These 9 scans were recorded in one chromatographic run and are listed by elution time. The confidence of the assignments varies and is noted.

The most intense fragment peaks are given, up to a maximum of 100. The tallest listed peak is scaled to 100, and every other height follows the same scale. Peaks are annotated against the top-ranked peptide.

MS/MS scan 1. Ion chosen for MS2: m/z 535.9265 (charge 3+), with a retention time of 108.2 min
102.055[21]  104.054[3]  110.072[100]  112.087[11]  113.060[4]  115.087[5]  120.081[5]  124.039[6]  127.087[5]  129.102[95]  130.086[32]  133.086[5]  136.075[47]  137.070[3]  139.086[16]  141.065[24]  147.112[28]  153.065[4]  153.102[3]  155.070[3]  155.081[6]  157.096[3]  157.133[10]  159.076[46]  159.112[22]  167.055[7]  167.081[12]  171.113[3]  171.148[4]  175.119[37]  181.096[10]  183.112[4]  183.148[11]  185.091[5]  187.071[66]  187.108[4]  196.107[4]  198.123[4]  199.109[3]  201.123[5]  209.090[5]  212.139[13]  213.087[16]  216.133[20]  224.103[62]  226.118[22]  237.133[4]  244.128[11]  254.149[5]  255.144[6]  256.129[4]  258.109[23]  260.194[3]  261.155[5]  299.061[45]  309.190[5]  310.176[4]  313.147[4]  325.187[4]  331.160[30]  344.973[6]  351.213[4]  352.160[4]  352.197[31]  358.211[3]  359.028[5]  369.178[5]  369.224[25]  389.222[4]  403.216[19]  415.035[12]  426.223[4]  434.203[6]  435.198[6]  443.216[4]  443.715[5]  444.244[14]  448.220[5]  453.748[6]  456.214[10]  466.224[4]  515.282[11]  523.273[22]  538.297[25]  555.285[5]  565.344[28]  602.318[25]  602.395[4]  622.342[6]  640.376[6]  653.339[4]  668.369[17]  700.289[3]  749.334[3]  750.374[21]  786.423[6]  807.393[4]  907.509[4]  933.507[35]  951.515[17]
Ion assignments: no ion series assigned
Rank 1: no peptide assigned

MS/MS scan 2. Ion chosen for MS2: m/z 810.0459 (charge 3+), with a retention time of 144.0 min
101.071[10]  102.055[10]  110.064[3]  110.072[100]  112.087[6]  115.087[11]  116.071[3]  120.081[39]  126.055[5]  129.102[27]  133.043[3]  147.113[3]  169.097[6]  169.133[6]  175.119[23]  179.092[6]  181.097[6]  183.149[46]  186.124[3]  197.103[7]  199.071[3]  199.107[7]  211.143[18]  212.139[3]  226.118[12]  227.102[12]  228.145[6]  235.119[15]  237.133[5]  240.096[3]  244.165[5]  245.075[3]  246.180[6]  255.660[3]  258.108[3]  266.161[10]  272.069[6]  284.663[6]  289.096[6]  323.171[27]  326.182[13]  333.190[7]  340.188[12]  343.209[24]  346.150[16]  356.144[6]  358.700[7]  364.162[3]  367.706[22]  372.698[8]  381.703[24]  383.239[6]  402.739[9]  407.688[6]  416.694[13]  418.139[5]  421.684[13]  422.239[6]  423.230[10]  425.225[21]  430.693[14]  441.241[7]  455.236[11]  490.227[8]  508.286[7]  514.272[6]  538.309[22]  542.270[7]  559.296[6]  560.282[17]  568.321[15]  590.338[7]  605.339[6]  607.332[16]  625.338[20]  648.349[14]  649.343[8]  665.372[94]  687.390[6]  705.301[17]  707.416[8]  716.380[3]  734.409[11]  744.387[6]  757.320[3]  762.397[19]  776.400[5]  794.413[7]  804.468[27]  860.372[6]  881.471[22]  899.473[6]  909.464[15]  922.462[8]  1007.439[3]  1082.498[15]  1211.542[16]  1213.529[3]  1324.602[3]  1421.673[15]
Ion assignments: 101.071 = imm Q | 102.055 = imm E | 110.072 = imm H | 112.087 = imm R-NH3 | 120.081 = imm F | 133.043 = imm C(cam) | 169.097 = internal-PA | 175.119 = y1 | 183.149 = internal-PI-CO | 199.107 = internal-EP-CO | 211.143 = internal-PI | 226.118 = internal-PQ | 227.102 = internal-EP | 228.145 = b2 | 240.096 = internal-QE-H2O | 258.108 = internal-QE | 284.663 = y5^2 | 289.096 = internal-C(cam)Q | 323.171 = internal-PPQ | 326.182 = y3-NH3 | 333.190 = y6^2 | 340.188 = internal-PIE | 343.209 = y3 | 381.703 = b7-H3PO4^2 | 418.139 = internal-EC(cam)Q | 421.684 = b7-H2O^2 | 425.225 = b4-H3PO4 | 430.693 = b7^2 | 455.236 = b8-H3PO4^2 | 538.309 = b5-H3PO4 | 568.321 = y5 | 625.338 = b6-H3PO4 | 648.349 = y6-NH3 | 665.372 = y6 | 705.301 = b6-H2O | 757.320 = internal-PIEC(cam)QE | 762.397 = b7-H3PO4 | 776.400 = y7-H2O | 794.413 = y7 | 860.372 = b7 | 909.464 = b8-H3PO4 | 922.462 = y8 | 1007.439 = b8 | 1082.498 = y9 | 1211.542 = y10 | 1421.673 = y12
Rank 1: RANT(ph)LSHFPIEC(cam)QEPPQPAR
Conf.: probable
Not ruled out: none close
Modifications: phosphorylation on T4 and carbamidomethylation on C12
Chemical formula: C101H159N32O34PS
Cleavages seen: 11 of 19
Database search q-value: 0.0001

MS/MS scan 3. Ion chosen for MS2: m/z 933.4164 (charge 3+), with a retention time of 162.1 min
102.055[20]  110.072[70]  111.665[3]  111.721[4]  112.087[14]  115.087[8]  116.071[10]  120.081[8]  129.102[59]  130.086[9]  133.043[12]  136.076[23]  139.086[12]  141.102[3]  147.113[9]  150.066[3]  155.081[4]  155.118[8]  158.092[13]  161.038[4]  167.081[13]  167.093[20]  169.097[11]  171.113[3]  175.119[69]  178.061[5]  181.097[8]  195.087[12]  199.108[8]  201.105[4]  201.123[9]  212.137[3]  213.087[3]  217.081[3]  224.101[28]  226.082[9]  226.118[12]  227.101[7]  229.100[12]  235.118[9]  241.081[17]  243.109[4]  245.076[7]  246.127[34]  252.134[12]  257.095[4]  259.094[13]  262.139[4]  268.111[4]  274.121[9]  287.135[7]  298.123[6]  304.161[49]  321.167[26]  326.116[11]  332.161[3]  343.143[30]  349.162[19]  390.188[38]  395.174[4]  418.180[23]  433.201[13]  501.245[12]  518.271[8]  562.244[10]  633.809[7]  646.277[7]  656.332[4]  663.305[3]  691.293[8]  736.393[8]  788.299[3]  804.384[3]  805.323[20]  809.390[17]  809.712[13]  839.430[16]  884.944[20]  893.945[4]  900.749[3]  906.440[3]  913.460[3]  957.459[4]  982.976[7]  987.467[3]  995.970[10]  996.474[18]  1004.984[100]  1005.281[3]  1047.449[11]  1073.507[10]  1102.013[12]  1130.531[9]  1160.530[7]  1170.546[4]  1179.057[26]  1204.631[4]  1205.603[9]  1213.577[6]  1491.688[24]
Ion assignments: no ion series assigned
Rank 1: unknown

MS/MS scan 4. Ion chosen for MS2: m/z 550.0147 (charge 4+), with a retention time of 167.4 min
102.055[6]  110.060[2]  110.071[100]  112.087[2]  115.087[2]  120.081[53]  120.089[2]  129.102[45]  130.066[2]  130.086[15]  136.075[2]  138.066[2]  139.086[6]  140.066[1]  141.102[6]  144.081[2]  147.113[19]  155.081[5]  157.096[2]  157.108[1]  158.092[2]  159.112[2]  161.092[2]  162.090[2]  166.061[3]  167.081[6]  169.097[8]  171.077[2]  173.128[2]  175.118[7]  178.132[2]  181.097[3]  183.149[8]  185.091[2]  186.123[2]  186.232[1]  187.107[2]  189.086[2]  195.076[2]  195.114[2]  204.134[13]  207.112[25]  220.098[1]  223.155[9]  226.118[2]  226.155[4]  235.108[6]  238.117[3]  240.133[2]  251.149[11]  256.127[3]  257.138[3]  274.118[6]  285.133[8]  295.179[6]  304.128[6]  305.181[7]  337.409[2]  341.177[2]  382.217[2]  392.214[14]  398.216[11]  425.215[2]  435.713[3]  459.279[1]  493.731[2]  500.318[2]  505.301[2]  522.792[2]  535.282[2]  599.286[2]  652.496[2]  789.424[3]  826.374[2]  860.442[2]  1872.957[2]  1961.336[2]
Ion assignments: 110.071 = imm H | 120.081 = imm F | 129.102 = y1-H2O | 130.086 = y1-NH3 | 147.113 = y1 | 161.092 = internal-TS-CO | 171.077 = internal-TS-H2O | 186.123 = y2-H2O | 187.107 = y2-NH3 | 189.086 = internal-TS | 204.134 = y2 | 207.112 = a2 | 223.155 = internal-LH-CO | 226.155 = internal-PK | 235.108 = b2 | 251.149 = internal-LH | 257.138 = internal-FH-CO | 285.133 = internal-FH | 304.128 = b3-H3PO4 | 305.181 = y3 | 392.214 = y4 | 398.216 = internal-HLF | 505.301 = y5 | 789.424 = y7
Rank 1: SFS(ph)PKDDTSLHLFHISTGK
Conf.: probable
Not ruled out: SFSPKDDTS(ph)LHLFHISTGK - outside chance
These differ only in where the modification sits.
Modifications: phosphorylation on S3
Chemical formula: C95H146N25O33P
Cleavages seen: 7 of 18
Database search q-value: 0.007

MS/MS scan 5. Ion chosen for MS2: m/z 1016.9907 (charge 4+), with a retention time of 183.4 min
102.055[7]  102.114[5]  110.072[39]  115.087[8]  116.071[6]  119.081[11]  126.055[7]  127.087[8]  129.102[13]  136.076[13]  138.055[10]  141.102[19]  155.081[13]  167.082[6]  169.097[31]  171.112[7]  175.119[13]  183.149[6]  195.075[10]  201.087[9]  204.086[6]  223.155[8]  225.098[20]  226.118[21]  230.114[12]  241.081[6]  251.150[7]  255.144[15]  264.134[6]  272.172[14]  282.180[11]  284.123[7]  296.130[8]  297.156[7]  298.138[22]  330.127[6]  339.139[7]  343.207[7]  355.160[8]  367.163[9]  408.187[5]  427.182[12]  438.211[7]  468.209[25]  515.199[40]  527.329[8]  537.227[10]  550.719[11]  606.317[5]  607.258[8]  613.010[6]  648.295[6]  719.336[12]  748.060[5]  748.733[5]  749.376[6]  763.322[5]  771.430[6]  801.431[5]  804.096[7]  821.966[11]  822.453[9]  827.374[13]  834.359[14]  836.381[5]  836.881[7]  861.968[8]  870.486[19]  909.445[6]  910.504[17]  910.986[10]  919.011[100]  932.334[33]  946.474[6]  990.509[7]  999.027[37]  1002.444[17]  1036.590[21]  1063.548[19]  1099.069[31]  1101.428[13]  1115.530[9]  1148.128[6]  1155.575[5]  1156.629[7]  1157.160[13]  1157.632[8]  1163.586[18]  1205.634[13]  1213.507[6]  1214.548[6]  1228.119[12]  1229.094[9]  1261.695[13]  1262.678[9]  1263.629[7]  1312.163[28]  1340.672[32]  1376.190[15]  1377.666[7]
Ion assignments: no ion series assigned
Rank 1: unidentified

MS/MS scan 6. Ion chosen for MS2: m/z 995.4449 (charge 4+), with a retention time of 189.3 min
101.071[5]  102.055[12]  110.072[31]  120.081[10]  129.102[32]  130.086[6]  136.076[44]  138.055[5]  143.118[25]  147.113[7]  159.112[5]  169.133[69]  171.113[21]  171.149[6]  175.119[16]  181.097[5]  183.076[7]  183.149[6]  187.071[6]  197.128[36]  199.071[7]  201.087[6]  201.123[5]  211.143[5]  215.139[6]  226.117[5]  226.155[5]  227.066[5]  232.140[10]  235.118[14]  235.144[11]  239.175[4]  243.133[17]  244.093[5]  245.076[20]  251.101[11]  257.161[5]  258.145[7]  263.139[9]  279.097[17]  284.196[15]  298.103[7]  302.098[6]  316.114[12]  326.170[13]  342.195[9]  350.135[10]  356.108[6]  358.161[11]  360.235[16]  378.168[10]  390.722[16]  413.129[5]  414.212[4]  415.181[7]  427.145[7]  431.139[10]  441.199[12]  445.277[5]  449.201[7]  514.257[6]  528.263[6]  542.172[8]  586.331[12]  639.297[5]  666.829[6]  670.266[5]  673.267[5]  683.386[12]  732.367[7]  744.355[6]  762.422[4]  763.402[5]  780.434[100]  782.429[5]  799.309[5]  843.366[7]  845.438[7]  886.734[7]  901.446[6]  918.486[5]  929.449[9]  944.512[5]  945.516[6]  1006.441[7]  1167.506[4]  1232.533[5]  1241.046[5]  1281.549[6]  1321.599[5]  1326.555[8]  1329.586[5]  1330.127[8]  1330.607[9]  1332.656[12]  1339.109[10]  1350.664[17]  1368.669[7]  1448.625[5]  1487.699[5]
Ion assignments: no ion series assigned
Rank 1: no confident match

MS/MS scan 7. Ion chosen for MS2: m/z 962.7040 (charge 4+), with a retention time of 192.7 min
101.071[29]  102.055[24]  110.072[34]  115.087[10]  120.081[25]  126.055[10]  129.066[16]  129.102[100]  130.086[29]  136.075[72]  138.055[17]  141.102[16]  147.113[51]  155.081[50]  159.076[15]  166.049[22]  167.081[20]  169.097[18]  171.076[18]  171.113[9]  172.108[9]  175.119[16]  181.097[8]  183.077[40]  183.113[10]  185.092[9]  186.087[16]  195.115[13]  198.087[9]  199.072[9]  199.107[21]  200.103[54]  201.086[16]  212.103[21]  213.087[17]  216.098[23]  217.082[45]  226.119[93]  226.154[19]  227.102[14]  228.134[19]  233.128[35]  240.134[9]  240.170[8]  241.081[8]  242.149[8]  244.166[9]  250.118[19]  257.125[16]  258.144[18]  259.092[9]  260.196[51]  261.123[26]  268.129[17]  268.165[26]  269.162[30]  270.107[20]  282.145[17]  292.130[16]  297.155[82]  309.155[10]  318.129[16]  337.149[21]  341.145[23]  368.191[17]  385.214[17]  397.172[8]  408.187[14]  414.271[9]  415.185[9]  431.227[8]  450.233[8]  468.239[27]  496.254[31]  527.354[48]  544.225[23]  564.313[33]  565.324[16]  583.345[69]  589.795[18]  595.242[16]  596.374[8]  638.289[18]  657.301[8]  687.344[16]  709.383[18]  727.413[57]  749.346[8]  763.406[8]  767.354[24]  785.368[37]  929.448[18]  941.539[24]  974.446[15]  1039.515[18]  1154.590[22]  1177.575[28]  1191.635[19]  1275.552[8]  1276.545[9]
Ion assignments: 101.071 = imm Q | 102.055 = imm E | 129.102 = y1-H2O | 130.086 = y1-NH3 | 136.075 = imm Y | 147.113 = y1 | 172.108 = a2 | 183.077 = b2-NH3 | 200.103 = b2 | 226.119 = internal-PGA | 240.134 = internal-AAP | 257.125 = internal-AAN | 260.196 = y2 | 268.165 = internal-PGI | 269.162 = a3 | 297.155 = b3 | 337.149 = b4-NH3 | 408.187 = b5-NH3 | 431.227 = internal-PGIY | 496.254 = b6 | 527.354 = y5 | 596.374 = y6-H3PO4 | 687.344 = internal-PGIYQQ | 727.413 = y7-H3PO4 | 763.406 = b9 | 941.539 = y9-H3PO4 | 1039.515 = y9 | 1191.635 = y11-H3PO4
Rank 1: AQPGAAPGIYQQSAEASSSQGTAANSQSYTIMS(ph)PAVLK
Conf.: probable
Not ruled out: none close
Modifications: phosphorylation on S33
Chemical formula: C160H256N45O61PS
Cleavages seen: 8 of 37
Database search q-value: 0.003

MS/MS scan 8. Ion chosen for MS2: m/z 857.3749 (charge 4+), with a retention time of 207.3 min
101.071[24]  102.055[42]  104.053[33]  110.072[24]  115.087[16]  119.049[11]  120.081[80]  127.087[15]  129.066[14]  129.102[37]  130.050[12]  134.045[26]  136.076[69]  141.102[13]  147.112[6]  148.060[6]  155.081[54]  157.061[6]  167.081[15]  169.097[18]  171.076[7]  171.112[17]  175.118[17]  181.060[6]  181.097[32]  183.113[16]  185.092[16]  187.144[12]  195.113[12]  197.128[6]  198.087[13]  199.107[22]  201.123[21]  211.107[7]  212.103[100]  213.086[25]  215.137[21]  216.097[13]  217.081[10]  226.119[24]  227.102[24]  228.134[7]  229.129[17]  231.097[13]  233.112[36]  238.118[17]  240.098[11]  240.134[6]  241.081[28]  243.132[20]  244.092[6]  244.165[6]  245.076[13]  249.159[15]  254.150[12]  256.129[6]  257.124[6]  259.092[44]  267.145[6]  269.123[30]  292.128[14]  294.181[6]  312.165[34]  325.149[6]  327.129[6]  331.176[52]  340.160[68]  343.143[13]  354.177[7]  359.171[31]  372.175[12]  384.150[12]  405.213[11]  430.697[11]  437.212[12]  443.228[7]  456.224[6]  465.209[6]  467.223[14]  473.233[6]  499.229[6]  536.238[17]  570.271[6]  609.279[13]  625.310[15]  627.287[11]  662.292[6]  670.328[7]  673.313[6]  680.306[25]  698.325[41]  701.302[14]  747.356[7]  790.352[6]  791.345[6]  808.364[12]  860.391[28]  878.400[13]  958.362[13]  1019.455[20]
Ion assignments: 101.071 = imm Q | 102.055 = imm E | 104.053 = imm M | 120.081 = imm F | 134.045 = y1 | 136.076 = imm Y | 233.112 = y2 | 249.159 = a2 | 405.213 = b3 | 790.352 = b8-H2O | 791.345 = b8-NH3 | 808.364 = b8 | 1019.455 = b11
Rank 1: LYQSAGGMPGGMPGGFPGGGAPPSGGASSGPT(ph)IEEVD
Conf.: outside chance
Not ruled out: LYQSAGGMPGGMPGGFPGGGAPPSGGASS(ph)GPTIEEVD - outside chance; LYQSAGGMPGGMPGGFPGGGAPPSGGAS(ph)SGPTIEEVD - outside chance
These differ only in where the modification sits.

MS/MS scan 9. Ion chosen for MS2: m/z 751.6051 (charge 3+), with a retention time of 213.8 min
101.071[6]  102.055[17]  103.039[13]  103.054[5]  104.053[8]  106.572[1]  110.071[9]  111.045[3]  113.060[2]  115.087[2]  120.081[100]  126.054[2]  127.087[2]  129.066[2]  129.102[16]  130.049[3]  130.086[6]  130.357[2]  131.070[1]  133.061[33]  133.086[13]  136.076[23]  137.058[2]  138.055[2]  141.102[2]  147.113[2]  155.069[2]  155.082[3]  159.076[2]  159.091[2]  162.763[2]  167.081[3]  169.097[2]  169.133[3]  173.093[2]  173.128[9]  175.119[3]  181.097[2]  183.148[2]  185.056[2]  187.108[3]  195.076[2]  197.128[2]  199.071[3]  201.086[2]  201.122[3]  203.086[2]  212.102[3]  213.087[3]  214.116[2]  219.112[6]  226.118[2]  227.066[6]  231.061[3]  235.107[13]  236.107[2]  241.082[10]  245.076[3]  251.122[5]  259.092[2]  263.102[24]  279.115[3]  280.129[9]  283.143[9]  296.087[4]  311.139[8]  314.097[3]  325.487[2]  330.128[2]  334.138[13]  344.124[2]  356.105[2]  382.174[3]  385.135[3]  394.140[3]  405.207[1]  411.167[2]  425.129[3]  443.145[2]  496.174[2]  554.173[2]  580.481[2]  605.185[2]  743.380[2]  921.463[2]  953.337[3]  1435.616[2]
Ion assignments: no ion series assigned
Rank 1: no reliable match

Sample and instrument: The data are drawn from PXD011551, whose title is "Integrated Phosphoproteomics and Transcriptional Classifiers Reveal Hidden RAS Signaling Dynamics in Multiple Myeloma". Species of origin: Homo sapiens. Phosphoproteomics of human multiple myeloma cell lines to study RAS-related signaling. Here two lines, MM.1S and AMO-1, are profiled in three biological replicates each, label-free. Cells lysed in guanidine HCl, trypsin digested, desalted on C18, phosphopeptides enriched by Fe3+-IMAC; nanoLC 3.5 h gradient on C18, Q Exactive Plus, data-dependent HCD, label-free. The sample was digested using trypsin. How were the spectra acquired? On Q Exactive Plus, using HCD.